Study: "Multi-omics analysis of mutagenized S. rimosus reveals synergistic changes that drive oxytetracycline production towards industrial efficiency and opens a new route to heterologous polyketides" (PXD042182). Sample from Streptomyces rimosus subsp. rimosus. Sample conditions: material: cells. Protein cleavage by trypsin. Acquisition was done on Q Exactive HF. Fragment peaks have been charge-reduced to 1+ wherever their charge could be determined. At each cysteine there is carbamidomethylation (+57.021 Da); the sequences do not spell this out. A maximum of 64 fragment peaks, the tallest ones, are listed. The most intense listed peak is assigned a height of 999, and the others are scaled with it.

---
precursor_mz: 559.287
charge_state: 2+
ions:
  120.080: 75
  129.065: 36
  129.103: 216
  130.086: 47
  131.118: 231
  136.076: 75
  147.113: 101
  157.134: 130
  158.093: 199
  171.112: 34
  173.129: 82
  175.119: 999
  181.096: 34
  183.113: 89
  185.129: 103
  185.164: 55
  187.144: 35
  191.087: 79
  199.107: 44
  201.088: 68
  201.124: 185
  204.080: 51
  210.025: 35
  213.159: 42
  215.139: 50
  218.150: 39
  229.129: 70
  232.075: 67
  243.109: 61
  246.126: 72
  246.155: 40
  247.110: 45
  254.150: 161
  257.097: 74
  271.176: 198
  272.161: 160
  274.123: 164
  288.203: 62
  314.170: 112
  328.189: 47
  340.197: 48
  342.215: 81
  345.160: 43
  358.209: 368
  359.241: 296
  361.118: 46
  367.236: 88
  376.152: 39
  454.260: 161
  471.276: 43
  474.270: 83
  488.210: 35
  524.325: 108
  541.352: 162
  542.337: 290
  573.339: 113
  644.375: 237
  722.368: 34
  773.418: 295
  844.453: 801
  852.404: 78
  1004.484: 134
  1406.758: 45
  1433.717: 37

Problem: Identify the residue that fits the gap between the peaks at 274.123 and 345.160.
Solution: Difference 71.037, in line with alanine (A) (residue mass 71.037).

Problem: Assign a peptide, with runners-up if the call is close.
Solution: LCAEAVDLAR
Match probability: 0.99

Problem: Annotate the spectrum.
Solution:
ion	m/z
int. LA-CO	157.134
y(1)-NH3	158.093
int. AV	171.112
y(1)	175.119
int. LA	185.129
int. AE	201.088
int. CA-CO	204.080
y(2)-NH3	229.129
int. CA	232.075
a(2)	246.126
y(2)	246.155
b(2)	274.123
int. VDL	328.189
y(3)-NH3	342.215
b(3)	345.160
y(3)	359.241
int. CAE	361.118
y(4)	474.270
y(5)	573.339
y(6)	644.375
y(7)	773.418
y(8)	844.453
y(9)	1004.484

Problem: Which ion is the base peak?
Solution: mz=175.119; ion=y(1); description=the last residue (R), charge 1+